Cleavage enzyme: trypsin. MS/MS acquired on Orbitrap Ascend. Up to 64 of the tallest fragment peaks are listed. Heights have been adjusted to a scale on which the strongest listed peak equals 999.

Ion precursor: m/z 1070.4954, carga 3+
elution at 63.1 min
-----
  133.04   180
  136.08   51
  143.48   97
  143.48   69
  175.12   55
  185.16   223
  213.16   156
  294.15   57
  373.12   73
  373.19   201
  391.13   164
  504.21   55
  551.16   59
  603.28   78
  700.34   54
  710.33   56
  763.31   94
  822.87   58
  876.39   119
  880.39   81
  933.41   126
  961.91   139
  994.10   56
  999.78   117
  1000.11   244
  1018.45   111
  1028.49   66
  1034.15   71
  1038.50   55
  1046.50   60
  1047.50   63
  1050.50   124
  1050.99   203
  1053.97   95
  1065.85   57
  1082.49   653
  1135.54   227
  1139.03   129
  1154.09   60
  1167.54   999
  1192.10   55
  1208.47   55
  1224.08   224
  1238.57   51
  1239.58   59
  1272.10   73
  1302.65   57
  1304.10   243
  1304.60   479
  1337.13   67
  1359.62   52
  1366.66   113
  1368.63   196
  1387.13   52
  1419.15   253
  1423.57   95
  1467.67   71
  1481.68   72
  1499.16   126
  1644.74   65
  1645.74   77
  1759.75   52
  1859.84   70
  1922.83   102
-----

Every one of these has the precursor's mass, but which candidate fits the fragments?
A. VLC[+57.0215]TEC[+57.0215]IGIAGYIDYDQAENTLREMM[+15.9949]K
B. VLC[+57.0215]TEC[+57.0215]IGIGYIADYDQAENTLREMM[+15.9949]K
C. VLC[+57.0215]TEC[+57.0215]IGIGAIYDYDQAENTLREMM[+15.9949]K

Candidate C, VLC[+57.0215]TEC[+57.0215]IGIGAIYDYDQAENTLREMM[+15.9949]K. Matched b and y ions stand at 26 for A, 26 for B and 29 for C.

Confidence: 90%
Other contenders: VLC[+57.0215]TEC[+57.0215]IGIGAIYDYDQAENTLREM[+15.9949]MK (5%)
Peak annotations (best match): y9+ 1167.54, y18++ 1082.49, y22++ iso1 1304.60, y24++ 1419.15, y25+++ iso1 1000.11, y22++ 1304.10, y21++ 1224.08, a2+ 185.16, b3+ 373.19, y23++ 1368.63, C(cam) immonium 133.04, internal C[+57.0215]TE 391.13, b2+ 213.16, y15++ 961.91, y19++ 1139.03, b8+ 933.41, y25++ 1499.16, b7+ 876.39, y25+++ 999.78, y11+ 1366.66, y16++ 1018.45, y15+ 1922.83, y17++ 1053.97, b6+ 763.31, y14++ 880.39, b5+ 603.28, y13+ iso1 1645.74, internal C[+57.0215]TE-H2O 373.12, y22-CH4SO++ 1272.10, y12+ 1481.68, b9-H2O+ 1028.49, y13+ 1644.74, b9+ iso1 1047.50, b9+ 1046.50, internal C[+57.0215]TEC[+57.0215] 551.16, y10+ iso1 1239.58, y13++ 822.87, y2+ 294.15, y11-CH4SO+ 1302.65, y5+ 710.33, internal LC[+57.0215]TE 504.21, y8+ 1038.50, y24-CH4SO++ 1387.13, y23-H2O++ 1359.62, y14+ 1759.75, Y immonium 136.08, y10+ 1238.57